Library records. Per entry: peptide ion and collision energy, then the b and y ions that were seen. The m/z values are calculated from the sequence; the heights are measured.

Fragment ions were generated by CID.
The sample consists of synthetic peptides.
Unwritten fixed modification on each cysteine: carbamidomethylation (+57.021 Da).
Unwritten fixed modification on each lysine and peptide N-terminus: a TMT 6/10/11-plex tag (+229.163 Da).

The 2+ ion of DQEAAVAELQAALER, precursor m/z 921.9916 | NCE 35
mz:304.162 height:1 ann:y2; mz:345.197 height:30 ann:b1
mz:417.246 height:4 ann:y3; mz:473.256 height:21 ann:b2
mz:488.283 height:8 ann:y4; mz:559.320 height:11 ann:y5
mz:602.298 height:60 ann:b3; mz:673.335 height:58 ann:b4
mz:687.378 height:10 ann:y6; mz:744.373 height:98 ann:b5
mz:800.462 height:62 ann:y7; mz:843.441 height:100 ann:b6
mz:914.478 height:4 ann:b7; mz:929.505 height:15 ann:y8
mz:1000.542 height:80 ann:y9; mz:1043.521 height:60 ann:b8
mz:1099.611 height:46 ann:y10; mz:1156.605 height:22 ann:b9
mz:1170.648 height:50 ann:y11; mz:1241.685 height:63 ann:y12
mz:1284.663 height:18 ann:b10; mz:1355.700 height:14 ann:b11
mz:1370.727 height:18 ann:y13; mz:1426.738 height:12 ann:b12
mz:1498.786 height:32 ann:y14; mz:1539.822 height:6 ann:b13
mz:1668.864 height:16 ann:b14

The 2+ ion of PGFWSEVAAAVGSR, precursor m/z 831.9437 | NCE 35
mz:262.151 height:1 ann:y2; mz:316.180 height:2 ann:y7++
mz:319.172 height:7 ann:y3; mz:327.223 height:2 ann:b1
mz:365.714 height:1 ann:y8++; mz:384.244 height:30 ann:b2
mz:418.241 height:7 ann:y4; mz:430.235 height:2 ann:y9++
mz:473.751 height:5 ann:y10++; mz:489.278 height:15 ann:y5
mz:531.313 height:63 ann:b3; mz:560.315 height:17 ann:y6
mz:566.791 height:1 ann:y11++; mz:631.352 height:31 ann:y7
mz:640.325 height:1 ann:y12++; mz:668.836 height:1 ann:y13++
mz:717.392 height:56 ann:b4; mz:730.421 height:64 ann:y8
mz:804.424 height:38 ann:b5; mz:859.463 height:21 ann:y9
mz:933.467 height:93 ann:b6; mz:946.495 height:94 ann:y10
mz:1032.535 height:41 ann:b7; mz:1103.572 height:41 ann:b8
mz:1132.575 height:100 ann:y11; mz:1174.609 height:41 ann:b9
mz:1245.646 height:44 ann:b10; mz:1279.643 height:24 ann:y12
mz:1336.664 height:23 ann:y13; mz:1344.715 height:25 ann:b11
mz:1401.736 height:7 ann:b12; mz:1488.768 height:21 ann:b13

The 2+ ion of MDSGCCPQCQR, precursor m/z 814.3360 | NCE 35
mz:303.178 height:2 ann:y2; mz:361.211 height:10 ann:b1
mz:463.208 height:4 ann:y3; mz:476.238 height:73 ann:b2
mz:563.270 height:9 ann:b3; mz:591.267 height:2 ann:y4
mz:620.291 height:8 ann:b4; mz:688.320 height:31 ann:y5
mz:780.322 height:19 ann:b5; mz:848.350 height:13 ann:y6
mz:940.352 height:43 ann:b6; mz:1008.381 height:6 ann:y7
mz:1037.405 height:2 ann:b7; mz:1065.402 height:16 ann:y8
mz:1152.434 height:100 ann:y9; mz:1165.464 height:21 ann:b8
mz:1267.461 height:20 ann:y10; mz:1325.494 height:5 ann:b9
mz:1453.553 height:9 ann:b10

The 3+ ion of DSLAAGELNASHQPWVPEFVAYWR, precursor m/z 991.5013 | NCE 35
mz:345.197 height:3 ann:b1; mz:432.229 height:2 ann:b2
mz:524.262 height:2 ann:y3; mz:534.269 height:1 ann:y8++
mz:545.313 height:6 ann:b3; mz:595.299 height:4 ann:y4
mz:616.350 height:11 ann:b4; mz:676.843 height:2 ann:y10++
mz:687.387 height:10 ann:b5; mz:694.367 height:2 ann:y5
mz:698.357 height:17 ann:b12++; mz:725.369 height:2 ann:y11++
mz:744.409 height:8 ann:b6; mz:762.386 height:75 ann:b13++
mz:789.399 height:3 ann:y12++; mz:810.913 height:3 ann:b14++
mz:841.436 height:8 ann:y6; mz:857.928 height:4 ann:y13++
mz:873.452 height:25 ann:b7; mz:901.444 height:3 ann:y14++
mz:903.952 height:12 ann:b15++; mz:936.963 height:3 ann:y15++
mz:953.486 height:36 ann:b16++; mz:970.478 height:12 ann:y7
mz:1050.526 height:6 ann:y17++; mz:1066.534 height:3 ann:b18++
mz:1067.531 height:70 ann:y8; mz:1100.578 height:13 ann:b9
mz:1115.047 height:2 ann:y18++; mz:1140.068 height:2 ann:b19++
mz:1143.558 height:4 ann:y19++; mz:1166.599 height:10 ann:y9
mz:1171.616 height:16 ann:b10; mz:1179.077 height:1 ann:y20++
mz:1189.603 height:4 ann:b20++; mz:1214.595 height:4 ann:y21++
mz:1225.121 height:2 ann:b21++; mz:1258.648 height:24 ann:b11
mz:1306.653 height:4 ann:b22++; mz:1314.653 height:3 ann:y23++
mz:1352.679 height:6 ann:y10; mz:1395.707 height:7 ann:b12
mz:1399.692 height:2 ann:b23++; mz:1449.731 height:100 ann:y11
mz:1523.765 height:5 ann:b13; mz:1577.790 height:7 ann:y12
mz:1714.849 height:1 ann:y13

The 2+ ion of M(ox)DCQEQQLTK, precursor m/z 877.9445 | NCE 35
mz:376.276 height:1 ann:y1; mz:477.323 height:2 ann:y2
mz:846.525 height:100 ann:y5; mz:1263.656 height:3 ann:y8

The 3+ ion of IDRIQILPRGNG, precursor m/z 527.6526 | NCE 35
mz:250.632 height:5 ann:y5++; mz:307.695 height:20 ann:b3++
mz:343.254 height:8 ann:b1; mz:364.237 height:5 ann:b4++
mz:403.205 height:3 ann:y4; mz:427.746 height:8 ann:y8++
mz:428.266 height:37 ann:b5++; mz:458.281 height:41 ann:b2
mz:484.808 height:51 ann:b6++; mz:500.258 height:93 ann:y5
mz:541.350 height:100 ann:b7++; mz:562.338 height:80 ann:y10++
mz:589.877 height:12 ann:b8++; mz:613.342 height:51 ann:y6
mz:614.382 height:14 ann:b3; mz:619.852 height:15 ann:y11++
mz:667.927 height:8 ann:b9++; mz:696.438 height:17 ann:b10++
mz:726.426 height:44 ann:y7; mz:727.466 height:24 ann:b4
mz:854.484 height:10 ann:y8; mz:855.525 height:7 ann:b5
mz:967.568 height:12 ann:y9; mz:968.609 height:8 ann:b6
mz:1081.693 height:3 ann:b7

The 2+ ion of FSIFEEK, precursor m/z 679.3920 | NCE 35
mz:376.276 height:53 ann:y1; mz:377.239 height:43 ann:b1
mz:447.760 height:1 ann:y5++; mz:464.271 height:50 ann:b2
mz:505.318 height:64 ann:y2; mz:577.355 height:48 ann:b3
mz:634.361 height:34 ann:y3; mz:724.423 height:33 ann:b4
mz:781.429 height:100 ann:y4; mz:853.466 height:60 ann:b5
mz:894.513 height:34 ann:y5; mz:981.545 height:98 ann:y6
mz:982.508 height:66 ann:b6

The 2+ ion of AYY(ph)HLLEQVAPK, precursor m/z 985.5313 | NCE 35
mz:301.207 height:3 ann:b1; mz:376.276 height:25 ann:y1
mz:464.271 height:4 ann:b2; mz:473.328 height:61 ann:y2
mz:544.366 height:25 ann:y3; mz:563.855 height:4 ann:y8++
mz:632.385 height:2 ann:y9++; mz:643.434 height:9 ann:y4
mz:664.318 height:3 ann:b8++; mz:707.300 height:7 ann:b3
mz:713.852 height:2 ann:b9++; mz:749.371 height:4 ann:b10++
mz:753.900 height:5 ann:y10++; mz:771.493 height:14 ann:y5
mz:797.897 height:3 ann:b11++; mz:835.431 height:3 ann:y11++
mz:844.359 height:11 ann:b4; mz:900.535 height:20 ann:y6
mz:957.443 height:100 ann:b5; mz:1013.619 height:15 ann:y7
mz:1070.527 height:13 ann:b6; mz:1126.703 height:6 ann:y8
mz:1199.570 height:22 ann:b7; mz:1263.762 height:9 ann:y9
mz:1327.629 height:15 ann:b8; mz:1426.697 height:37 ann:b9
mz:1497.734 height:50 ann:b10; mz:1506.792 height:3 ann:y10
mz:1594.787 height:4 ann:b11; mz:1669.855 height:5 ann:y11